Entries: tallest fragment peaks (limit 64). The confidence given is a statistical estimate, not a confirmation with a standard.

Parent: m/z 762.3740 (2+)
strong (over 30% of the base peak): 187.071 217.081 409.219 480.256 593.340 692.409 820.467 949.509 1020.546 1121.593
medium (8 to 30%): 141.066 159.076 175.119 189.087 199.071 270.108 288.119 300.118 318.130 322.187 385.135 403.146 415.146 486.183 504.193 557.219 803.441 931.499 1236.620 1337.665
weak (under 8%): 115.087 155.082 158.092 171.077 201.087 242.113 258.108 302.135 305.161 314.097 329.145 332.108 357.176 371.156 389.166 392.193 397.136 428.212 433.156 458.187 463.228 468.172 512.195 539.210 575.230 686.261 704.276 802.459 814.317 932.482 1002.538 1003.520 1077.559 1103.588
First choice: ADTDTAEQVIASFR
Confidence: 99%
Modifications: none
Protein's organism: Homo sapiens
Measured neutral mass: 1522.733 Da
Residues the ladder does not order: A1-D2
Explained peaks: 175.119: y1, 322.187: y2, 409.219: y3, 480.256: y4, 593.340: y5, 692.409: y6, 820.467: y7, 949.509: y8, 1020.546: y9, 1121.593: y10, 1236.620: y11, 1337.665: y12, 187.071: b2, 288.119: b3, 403.146: b4, 504.193: b5, 575.230: b6, 704.276: b7, 158.092: y1-NH3, 305.161: y2-NH3, 392.193: y3-NH3, 463.228: y4-NH3, 802.459: y7-H2O, 803.441: y7-NH3, 931.499: y8-H2O, 932.482: y8-NH3, 1002.538: y9-H2O, 1003.520: y9-NH3, 1103.588: y10-H2O, 270.108: b3-H2O, 385.135: b4-H2O, 486.183: b5-H2O, 557.219: b6-H2O, 686.261: b7-H2O, 814.317: b8-H2O, 159.076: a2, 189.087: internal DT-CO, 199.071: internal DT-H2O, 201.087: internal AE, 217.081: internal DT, 258.108: internal EQ, 300.118: internal TDT-H2O, 302.135: internal TAE, 314.097: internal DTD-H2O, 318.130: internal TDT, 329.145: internal AEQ, 332.108: internal DTD, 357.176: internal EQV, 389.166: internal TDTA, 428.212: internal AEQV, 433.156: internal DTDT

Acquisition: Species of origin: Homo sapiens. Method used for fragmentation: HCD.